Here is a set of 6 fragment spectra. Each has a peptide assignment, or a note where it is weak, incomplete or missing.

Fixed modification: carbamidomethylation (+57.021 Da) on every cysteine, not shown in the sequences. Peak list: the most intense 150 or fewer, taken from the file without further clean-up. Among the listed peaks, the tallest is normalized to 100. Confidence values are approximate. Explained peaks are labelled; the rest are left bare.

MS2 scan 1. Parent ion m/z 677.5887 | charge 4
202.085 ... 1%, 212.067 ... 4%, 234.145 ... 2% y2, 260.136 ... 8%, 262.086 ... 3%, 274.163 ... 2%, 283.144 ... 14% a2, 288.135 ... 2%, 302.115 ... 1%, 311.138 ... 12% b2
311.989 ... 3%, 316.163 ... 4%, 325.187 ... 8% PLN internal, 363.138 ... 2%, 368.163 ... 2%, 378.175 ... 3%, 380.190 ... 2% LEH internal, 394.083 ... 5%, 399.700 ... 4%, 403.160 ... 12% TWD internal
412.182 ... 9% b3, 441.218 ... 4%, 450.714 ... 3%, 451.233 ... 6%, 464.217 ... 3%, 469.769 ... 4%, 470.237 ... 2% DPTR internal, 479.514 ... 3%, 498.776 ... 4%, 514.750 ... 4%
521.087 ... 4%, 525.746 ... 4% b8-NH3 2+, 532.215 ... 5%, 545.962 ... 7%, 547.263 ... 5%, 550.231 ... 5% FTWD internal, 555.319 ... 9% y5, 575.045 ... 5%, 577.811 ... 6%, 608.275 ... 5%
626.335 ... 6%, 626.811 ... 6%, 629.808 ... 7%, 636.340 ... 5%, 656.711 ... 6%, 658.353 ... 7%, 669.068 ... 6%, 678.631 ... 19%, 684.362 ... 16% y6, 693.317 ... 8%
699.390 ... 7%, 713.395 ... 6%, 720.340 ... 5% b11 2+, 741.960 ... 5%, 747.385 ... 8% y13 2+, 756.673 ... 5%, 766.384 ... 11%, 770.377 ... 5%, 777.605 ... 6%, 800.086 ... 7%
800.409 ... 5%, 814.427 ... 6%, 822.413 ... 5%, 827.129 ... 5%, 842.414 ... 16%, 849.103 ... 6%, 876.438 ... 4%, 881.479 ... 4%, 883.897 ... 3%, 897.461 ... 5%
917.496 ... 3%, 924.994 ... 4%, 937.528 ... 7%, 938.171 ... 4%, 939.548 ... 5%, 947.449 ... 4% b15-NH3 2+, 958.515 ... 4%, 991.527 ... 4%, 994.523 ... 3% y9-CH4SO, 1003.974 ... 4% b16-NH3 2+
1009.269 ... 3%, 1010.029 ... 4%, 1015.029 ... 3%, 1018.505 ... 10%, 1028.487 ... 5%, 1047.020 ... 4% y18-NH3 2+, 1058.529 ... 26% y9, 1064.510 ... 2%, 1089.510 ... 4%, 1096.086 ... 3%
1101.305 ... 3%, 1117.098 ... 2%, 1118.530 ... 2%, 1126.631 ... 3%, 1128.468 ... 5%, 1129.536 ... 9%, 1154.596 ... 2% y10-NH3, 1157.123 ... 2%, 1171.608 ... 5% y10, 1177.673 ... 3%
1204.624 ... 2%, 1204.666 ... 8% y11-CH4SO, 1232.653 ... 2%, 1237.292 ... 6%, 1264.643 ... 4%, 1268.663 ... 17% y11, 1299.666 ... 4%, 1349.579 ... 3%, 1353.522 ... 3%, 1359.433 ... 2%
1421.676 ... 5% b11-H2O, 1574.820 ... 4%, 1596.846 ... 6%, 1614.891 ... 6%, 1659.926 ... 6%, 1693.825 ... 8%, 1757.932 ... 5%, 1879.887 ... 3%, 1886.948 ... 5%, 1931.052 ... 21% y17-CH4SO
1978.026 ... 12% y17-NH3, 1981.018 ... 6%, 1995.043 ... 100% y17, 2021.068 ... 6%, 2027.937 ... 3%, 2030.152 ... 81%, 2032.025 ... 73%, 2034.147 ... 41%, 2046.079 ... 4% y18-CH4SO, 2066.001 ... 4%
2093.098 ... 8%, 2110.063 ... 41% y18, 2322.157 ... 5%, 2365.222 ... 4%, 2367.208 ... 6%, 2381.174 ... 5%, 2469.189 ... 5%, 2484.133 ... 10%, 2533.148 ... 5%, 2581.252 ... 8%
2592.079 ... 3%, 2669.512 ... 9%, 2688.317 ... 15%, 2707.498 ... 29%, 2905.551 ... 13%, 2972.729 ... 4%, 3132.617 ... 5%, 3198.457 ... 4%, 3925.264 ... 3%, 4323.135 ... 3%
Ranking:
  YFTWDPTRFPQPLNM(ox)LEHLASK - 0.90
Theoretical neutral mass: 2706.3264 Da; Intensity explained: 31%; Taxon: Mus musculus; Observed mass: 2706.326 Da; Order not shown by the fragments: Y1-F2, P6-F9, P10-Q11, N14-L16, H18-A20, S21-K22

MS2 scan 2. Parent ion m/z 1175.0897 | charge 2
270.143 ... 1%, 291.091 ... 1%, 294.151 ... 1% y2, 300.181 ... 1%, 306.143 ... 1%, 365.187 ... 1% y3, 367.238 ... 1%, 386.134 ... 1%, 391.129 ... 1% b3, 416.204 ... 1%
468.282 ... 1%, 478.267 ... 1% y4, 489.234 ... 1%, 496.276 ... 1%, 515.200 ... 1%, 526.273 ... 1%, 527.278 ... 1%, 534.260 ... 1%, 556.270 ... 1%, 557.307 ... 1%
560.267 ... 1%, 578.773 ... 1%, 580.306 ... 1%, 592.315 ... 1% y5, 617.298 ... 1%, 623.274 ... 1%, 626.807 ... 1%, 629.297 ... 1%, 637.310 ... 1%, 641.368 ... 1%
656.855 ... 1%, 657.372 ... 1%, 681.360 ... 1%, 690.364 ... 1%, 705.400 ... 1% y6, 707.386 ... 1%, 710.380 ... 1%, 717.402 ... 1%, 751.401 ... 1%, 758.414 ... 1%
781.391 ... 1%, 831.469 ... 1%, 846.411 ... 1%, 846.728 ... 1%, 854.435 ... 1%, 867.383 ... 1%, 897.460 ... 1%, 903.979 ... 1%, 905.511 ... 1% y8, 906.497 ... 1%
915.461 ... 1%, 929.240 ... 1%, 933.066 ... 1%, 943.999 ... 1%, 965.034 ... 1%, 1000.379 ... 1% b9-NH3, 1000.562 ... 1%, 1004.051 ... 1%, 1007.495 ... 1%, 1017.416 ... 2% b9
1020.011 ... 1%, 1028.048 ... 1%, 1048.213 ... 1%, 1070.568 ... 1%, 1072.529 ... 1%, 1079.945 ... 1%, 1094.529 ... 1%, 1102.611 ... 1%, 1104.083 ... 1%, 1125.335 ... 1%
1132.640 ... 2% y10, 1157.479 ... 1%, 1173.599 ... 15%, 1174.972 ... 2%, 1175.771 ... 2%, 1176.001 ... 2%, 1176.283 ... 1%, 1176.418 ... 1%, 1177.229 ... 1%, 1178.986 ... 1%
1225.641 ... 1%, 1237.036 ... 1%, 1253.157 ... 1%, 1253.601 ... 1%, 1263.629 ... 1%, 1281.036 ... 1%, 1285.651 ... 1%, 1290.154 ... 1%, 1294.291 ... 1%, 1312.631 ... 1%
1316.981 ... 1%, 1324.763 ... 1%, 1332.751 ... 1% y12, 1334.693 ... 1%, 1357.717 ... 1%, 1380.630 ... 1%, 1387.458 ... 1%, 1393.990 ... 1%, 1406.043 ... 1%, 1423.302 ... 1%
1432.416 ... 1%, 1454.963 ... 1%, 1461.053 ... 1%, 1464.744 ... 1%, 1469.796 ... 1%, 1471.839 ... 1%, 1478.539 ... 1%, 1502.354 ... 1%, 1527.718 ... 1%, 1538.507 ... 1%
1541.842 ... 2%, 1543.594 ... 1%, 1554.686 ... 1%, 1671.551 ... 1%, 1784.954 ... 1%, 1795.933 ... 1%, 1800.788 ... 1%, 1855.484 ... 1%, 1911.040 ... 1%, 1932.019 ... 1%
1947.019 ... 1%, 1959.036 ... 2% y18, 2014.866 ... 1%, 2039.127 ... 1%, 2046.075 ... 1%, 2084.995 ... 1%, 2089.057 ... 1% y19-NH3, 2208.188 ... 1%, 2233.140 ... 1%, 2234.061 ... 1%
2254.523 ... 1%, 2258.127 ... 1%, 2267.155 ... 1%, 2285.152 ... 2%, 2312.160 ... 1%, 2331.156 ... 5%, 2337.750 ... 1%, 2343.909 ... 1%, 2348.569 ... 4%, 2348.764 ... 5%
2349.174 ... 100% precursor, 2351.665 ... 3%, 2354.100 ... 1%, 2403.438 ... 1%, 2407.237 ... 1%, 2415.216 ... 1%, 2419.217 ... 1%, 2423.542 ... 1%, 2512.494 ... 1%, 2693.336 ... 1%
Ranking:
  QDM(ox)PSEDVVSLQVSLINLAM(ox)K - 0.60
Observed mass: 2348.165 Da

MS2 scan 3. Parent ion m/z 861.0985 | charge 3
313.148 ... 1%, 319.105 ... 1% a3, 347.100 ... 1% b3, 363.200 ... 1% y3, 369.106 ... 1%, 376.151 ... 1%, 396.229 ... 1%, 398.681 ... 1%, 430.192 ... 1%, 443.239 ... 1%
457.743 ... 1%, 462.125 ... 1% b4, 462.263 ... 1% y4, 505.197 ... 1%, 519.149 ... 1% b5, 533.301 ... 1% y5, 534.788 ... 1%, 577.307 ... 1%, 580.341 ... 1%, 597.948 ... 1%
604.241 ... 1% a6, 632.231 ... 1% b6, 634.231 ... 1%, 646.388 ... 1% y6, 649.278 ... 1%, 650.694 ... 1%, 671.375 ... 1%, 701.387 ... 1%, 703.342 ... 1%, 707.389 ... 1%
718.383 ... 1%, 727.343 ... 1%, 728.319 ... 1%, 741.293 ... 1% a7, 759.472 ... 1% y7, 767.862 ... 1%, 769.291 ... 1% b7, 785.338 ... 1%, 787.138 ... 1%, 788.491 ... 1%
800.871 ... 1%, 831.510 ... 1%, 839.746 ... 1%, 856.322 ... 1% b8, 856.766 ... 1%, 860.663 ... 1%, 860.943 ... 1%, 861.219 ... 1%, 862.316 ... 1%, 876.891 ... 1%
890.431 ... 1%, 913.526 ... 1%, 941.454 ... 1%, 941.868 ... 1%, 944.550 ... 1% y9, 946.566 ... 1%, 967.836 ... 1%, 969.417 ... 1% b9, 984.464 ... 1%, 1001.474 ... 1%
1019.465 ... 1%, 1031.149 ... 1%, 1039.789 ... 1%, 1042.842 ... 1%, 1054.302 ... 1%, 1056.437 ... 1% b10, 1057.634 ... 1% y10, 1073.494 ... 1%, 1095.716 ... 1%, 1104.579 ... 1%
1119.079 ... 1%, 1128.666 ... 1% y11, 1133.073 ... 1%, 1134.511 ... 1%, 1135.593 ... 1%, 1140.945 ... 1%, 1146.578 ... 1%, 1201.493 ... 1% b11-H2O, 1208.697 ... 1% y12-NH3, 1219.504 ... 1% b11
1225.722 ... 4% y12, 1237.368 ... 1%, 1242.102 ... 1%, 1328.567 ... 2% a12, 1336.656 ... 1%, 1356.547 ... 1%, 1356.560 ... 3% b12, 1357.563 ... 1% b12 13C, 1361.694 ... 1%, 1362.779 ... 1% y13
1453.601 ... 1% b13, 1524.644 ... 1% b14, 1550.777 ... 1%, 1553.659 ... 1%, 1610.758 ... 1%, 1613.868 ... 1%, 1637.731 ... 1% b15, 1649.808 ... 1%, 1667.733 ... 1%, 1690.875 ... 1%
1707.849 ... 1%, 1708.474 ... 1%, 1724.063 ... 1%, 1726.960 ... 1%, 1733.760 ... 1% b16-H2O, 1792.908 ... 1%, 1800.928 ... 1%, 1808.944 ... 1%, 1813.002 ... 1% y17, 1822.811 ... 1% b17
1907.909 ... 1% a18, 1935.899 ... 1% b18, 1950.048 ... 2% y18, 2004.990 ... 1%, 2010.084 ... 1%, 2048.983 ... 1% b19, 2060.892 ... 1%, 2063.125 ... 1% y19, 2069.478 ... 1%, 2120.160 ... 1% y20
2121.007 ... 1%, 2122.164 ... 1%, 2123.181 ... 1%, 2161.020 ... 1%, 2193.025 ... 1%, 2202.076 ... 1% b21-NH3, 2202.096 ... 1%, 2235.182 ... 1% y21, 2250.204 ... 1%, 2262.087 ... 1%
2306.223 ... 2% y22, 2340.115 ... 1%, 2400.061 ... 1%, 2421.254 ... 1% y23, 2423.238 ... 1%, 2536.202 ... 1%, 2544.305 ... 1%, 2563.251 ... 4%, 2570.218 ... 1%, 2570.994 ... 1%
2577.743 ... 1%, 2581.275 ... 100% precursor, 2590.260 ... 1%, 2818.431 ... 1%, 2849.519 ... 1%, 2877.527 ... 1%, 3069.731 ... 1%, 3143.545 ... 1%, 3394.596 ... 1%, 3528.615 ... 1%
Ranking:
  CDADGLHSLSYHPALNAILAVTSR - 0.90
Theoretical neutral mass: 2580.2755 Da; Intensity explained: 83%; Taxon: Mus musculus; Observed mass: 2580.274 Da; Order not shown by the fragments: N16-A17, T22-R24

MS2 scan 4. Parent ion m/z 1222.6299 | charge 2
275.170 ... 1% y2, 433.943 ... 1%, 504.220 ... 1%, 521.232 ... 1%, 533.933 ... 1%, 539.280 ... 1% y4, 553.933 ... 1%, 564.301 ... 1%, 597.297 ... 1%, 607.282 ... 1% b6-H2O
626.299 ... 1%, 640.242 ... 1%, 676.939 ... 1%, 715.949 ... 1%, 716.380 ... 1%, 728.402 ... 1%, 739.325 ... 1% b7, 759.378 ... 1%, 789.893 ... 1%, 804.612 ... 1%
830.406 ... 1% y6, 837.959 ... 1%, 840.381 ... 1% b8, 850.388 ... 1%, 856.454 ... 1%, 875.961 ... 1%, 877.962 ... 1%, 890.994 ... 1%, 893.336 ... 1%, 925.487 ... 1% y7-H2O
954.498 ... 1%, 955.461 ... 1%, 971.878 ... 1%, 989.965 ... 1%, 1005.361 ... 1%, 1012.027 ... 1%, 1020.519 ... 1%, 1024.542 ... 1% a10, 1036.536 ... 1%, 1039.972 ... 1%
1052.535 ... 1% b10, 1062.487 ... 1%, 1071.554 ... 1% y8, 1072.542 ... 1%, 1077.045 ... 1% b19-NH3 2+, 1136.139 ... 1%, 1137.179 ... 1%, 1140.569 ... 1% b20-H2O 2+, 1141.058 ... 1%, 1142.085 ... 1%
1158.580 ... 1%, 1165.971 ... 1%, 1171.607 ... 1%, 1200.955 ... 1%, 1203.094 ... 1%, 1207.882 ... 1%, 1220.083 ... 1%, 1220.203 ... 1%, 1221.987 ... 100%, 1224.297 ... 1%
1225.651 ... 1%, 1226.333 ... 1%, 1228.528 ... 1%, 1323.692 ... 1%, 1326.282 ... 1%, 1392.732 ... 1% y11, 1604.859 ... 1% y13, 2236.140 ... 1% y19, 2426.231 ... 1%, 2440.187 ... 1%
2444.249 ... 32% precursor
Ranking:
  AHTDSLNTLVALHQLYQYTQK - 0.60
Observed mass: 2443.245 Da

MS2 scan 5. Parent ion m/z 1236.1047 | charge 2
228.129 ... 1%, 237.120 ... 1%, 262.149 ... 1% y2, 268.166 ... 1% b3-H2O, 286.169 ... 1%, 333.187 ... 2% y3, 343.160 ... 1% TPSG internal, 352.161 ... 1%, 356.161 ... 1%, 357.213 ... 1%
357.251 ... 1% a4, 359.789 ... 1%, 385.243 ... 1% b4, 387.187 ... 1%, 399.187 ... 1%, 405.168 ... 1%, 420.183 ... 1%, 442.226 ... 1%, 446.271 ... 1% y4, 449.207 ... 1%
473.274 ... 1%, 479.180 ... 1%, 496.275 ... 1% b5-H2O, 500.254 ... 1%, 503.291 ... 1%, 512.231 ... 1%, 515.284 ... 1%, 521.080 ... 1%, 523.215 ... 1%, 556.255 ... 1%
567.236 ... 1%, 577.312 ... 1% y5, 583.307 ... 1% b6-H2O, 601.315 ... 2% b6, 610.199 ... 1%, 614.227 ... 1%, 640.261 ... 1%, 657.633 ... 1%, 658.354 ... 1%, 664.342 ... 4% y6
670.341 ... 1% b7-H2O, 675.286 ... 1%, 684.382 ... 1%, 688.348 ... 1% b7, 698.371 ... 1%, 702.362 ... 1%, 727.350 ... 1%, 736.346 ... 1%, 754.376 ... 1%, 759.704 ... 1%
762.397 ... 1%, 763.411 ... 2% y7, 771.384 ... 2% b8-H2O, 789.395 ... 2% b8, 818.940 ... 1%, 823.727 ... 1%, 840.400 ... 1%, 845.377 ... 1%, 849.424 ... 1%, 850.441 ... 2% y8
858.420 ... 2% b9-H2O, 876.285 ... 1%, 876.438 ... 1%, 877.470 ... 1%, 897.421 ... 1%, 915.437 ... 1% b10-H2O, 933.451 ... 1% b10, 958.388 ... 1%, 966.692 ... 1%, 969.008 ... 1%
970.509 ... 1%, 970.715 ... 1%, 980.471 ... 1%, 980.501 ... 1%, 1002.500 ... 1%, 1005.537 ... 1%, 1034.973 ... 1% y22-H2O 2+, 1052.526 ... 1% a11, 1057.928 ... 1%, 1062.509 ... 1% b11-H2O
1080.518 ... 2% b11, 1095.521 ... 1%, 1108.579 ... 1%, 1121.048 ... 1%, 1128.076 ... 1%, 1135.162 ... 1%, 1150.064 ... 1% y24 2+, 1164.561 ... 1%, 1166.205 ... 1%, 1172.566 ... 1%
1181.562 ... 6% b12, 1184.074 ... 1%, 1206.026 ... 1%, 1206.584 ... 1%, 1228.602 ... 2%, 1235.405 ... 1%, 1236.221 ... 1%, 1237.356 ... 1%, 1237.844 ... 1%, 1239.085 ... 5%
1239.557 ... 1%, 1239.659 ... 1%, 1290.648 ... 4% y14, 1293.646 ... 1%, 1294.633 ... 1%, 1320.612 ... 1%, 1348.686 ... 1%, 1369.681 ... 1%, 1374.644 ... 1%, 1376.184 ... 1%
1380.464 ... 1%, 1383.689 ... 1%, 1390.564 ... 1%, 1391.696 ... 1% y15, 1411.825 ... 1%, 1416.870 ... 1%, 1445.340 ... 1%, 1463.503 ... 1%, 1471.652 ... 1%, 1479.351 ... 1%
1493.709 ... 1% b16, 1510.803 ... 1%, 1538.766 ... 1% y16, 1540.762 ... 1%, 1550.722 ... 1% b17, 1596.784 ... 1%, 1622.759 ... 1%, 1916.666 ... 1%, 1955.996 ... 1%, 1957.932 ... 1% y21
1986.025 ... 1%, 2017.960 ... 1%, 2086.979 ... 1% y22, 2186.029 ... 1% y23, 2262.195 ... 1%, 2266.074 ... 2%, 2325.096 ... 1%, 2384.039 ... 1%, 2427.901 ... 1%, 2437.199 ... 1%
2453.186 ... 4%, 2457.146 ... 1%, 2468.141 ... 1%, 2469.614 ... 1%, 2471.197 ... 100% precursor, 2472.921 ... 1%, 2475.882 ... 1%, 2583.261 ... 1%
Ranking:
  ATLVESSTSGFTPSGAGASVSMIASR - 0.90
Theoretical neutral mass: 2470.2010 Da; Intensity explained: 71%; Taxon: Mus musculus; Observed mass: 2470.195 Da; Order not shown by the fragments: A1-T2, S9-G10, P13-A16, S25-R26

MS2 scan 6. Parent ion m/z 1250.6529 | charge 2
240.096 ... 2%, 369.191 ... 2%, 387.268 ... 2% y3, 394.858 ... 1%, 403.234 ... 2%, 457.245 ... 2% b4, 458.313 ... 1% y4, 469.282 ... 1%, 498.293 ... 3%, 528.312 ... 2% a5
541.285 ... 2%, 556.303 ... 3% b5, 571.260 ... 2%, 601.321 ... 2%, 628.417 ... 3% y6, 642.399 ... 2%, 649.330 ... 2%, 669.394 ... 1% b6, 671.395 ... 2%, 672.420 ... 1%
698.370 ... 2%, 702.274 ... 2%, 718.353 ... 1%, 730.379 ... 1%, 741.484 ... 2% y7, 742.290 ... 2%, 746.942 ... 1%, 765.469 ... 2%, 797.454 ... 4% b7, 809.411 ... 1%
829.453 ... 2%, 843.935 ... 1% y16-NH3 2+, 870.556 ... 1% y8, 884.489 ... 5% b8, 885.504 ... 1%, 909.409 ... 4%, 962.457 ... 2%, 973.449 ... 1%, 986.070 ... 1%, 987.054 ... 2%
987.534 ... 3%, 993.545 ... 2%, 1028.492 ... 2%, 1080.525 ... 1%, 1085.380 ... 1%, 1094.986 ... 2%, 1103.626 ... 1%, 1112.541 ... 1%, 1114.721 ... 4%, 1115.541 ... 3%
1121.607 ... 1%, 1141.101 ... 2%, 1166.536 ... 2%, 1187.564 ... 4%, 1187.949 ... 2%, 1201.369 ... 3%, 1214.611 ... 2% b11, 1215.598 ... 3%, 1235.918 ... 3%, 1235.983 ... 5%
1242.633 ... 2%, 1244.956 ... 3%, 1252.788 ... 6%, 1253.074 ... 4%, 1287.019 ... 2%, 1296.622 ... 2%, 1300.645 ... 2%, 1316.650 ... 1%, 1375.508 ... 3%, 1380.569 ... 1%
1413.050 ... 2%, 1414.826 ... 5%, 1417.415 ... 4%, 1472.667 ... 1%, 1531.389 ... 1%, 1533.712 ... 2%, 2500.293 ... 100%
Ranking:
  SIQQVLQSQDSPSTMELAVAVLR - 0.90
Theoretical neutral mass: 2499.3003 Da; Intensity explained: 11%; Taxon: Mus musculus; Observed mass: 2499.291 Da; Order not shown by the fragments: S1-Q4, Q9-S11, P12-M15, A18-V19, V21-R23

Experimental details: The sample was taken from Mus musculus. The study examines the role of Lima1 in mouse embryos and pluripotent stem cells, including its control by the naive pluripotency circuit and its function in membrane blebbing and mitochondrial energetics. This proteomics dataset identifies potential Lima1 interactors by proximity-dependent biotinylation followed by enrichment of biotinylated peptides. Digestion of the proteins employed trypsin. Source instrument: timsTOF Pro. The peak lists were processed by MaxQuant, which moves fragments of known charge to their 1+ m/z.